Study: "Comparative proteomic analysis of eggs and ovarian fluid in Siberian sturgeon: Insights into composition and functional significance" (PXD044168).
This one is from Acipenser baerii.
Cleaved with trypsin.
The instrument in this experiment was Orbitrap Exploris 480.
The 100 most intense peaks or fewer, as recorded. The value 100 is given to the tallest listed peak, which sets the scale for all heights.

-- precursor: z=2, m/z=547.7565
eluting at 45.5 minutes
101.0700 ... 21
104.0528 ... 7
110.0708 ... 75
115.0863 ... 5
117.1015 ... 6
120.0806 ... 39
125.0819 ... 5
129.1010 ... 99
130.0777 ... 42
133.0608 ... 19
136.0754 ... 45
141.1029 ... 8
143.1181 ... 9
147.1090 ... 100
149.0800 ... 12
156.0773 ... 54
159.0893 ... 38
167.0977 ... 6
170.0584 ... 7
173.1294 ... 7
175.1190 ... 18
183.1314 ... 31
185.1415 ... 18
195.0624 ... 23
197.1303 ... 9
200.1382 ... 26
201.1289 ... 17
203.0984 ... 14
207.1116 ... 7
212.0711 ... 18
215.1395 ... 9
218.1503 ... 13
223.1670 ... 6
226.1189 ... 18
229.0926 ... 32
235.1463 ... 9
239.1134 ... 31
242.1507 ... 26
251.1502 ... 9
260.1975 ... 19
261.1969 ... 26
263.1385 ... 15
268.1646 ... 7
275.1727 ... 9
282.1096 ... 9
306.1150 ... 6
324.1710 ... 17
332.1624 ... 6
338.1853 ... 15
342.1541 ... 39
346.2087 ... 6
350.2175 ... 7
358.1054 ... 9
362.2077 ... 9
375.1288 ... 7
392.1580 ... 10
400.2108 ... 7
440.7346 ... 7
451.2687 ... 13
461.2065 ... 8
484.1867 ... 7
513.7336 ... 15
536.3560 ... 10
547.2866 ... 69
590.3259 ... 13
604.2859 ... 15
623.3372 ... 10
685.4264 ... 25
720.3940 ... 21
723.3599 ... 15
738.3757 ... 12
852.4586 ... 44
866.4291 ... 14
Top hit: NNYVYVWH
Certainty: high
Chemical formula: C53H67N13O13
Mass error: +0.3 ppm
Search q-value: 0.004
Neutral mass: 1093.498 Da
Specificity: one end was not made by the enzyme
Assigned peaks: 110.0708 is immonium H, 136.0754 is immonium Y, 156.0773 is y1, 159.0893 is immonium W, 229.0926 is b2, 342.1541 is y2, 362.2077 is internal VYV, 375.1288 is b3-17, 392.1580 is b3, 604.2859 is y4, 866.4291 is y6